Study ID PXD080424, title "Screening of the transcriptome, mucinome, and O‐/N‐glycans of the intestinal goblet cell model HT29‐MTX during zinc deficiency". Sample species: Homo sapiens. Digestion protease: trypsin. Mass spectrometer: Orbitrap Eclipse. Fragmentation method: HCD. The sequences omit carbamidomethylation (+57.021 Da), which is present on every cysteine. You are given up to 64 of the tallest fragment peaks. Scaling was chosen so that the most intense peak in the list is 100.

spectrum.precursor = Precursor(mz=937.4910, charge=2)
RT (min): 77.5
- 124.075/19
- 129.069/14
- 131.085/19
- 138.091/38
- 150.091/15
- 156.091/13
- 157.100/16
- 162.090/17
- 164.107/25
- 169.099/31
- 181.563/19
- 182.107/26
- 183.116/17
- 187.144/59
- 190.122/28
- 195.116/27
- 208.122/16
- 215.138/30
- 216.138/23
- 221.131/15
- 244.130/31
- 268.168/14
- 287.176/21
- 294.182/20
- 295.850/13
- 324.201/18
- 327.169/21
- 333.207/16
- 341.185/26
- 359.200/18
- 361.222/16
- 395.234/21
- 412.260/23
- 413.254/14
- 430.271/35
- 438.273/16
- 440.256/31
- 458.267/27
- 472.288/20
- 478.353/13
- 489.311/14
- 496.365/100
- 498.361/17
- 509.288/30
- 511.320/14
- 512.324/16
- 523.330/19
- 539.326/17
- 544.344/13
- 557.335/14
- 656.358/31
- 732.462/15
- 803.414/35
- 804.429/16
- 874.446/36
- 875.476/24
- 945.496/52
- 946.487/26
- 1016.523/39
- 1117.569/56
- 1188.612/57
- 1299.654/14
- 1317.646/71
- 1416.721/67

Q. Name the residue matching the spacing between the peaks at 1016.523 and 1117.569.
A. The separation is 101.046, consistent with threonine (T) at residue mass 101.048.

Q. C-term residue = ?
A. The residue is lysine (K).

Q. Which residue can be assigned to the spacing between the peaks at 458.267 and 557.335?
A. A difference of 99.068 is observed; it matches valine (V), residue mass 99.068.

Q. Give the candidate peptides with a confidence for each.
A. TLSGVVEATAAAFFNTFK, 0.99

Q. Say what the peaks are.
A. 187.144 [a(2)], 215.138 [b(2)], 244.130 [int. SGV], 294.182 [y(2)], 341.185 [b(4)-H2O], 395.234 [y(3)], 430.271 [a(5)], 440.256 [b(5)-H2O], 458.267 [b(5)], 539.326 [b(6)-H2O], 557.335 [b(6)], 803.414 [y(6)], 874.446 [y(7)], 945.496 [y(8)], 1016.523 [y(9)], 1117.569 [y(10)], 1188.612 [y(11)], 1299.654 [y(12)-H2O], 1317.646 [y(12)], 1416.721 [y(13)]

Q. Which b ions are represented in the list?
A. b2, b5 and b6.

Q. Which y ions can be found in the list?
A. y2, y3, y6, y7, y8, y9, y10, y11, y12 and y13.